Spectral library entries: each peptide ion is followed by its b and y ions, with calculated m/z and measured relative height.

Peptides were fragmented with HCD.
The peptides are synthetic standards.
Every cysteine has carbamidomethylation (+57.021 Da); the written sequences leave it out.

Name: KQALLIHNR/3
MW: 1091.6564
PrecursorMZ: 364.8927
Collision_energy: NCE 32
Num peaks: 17
110.071 320 imm. H
175.119 509 y1
213.614 260 y3++
257.161 30 b2
270.156 90 y4++
289.162 320 y2
326.698 60 y5++
328.198 70 b3
383.240 20 y6++
418.759 20 y7++
426.221 999 y3
441.282 120 b4
539.305 589 y4
554.366 90 b5
652.389 380 y5
765.473 190 y6
836.510 60 y7

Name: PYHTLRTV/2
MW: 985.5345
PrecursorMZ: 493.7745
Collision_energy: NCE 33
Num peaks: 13
110.071 480 imm. H
118.086 60 y1
219.134 50 y2
261.123 90 b2
363.716 749 y6++
375.235 70 y3
398.182 120 b3
435.235 30 b7++
445.248 140 y7++
488.319 230 y4
589.367 999 y5
726.426 959 y6
889.489 400 y7

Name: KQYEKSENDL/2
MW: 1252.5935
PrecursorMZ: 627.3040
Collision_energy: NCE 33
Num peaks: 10
132.102 777 y1
247.129 555 y2
257.161 999 b2
361.172 333 y3
420.224 444 b3
447.222 444 b7++
504.243 111 b8++
549.267 888 b4
561.757 333 b9++
577.246 111 y5

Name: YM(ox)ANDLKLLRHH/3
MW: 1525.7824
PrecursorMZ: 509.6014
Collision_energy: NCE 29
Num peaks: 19
156.077 420 y1
293.136 40 y2
311.106 130 b2
338.206 30 y5++
382.143 30 b3
402.254 60 y6++
449.237 60 y3
458.796 280 y7++
516.309 60 y8++
562.321 130 y4
573.331 130 y9++
608.849 999 y10++
611.213 70 b5
617.834 10 b10++
675.405 190 y5
682.367 390 y11++
686.364 60 b11++
803.500 60 y6
916.584 10 y7

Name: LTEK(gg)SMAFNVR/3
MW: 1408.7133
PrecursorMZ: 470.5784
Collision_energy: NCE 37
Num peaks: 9
175.119 340 y1
215.139 220 b2
274.187 130 y2
388.230 450 y3
535.299 729 y4
606.336 999 y5
737.376 320 y6
824.408 699 y7
1066.546 100 y8

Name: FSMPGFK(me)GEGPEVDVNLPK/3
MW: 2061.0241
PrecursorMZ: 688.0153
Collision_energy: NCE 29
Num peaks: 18
235.108 160 b2
244.166 160 y2
357.250 20 y3
471.293 20 y4
505.779 20 y9++
570.361 50 y5
685.388 60 y6
698.378 20 y13++
771.912 10 y14++
784.456 40 y7
800.422 90 y15++
848.949 999 y16++
914.469 130 y17++
957.985 80 y18++
958.467 130 b18++
995.466 10 b9
1067.573 20 y10
1253.637 20 y12

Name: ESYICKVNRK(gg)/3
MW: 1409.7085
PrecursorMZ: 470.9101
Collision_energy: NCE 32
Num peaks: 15
217.082 60 b2
261.156 40 y1
379.735 180 y5++
380.145 20 b3
417.257 100 y2
459.751 999 y6++
516.293 420 y7++
531.300 400 y3
575.787 120 b9++
597.824 260 y8++
630.368 549 y4
641.340 180 y9++
758.463 310 y5
918.494 350 y6
1031.578 40 y7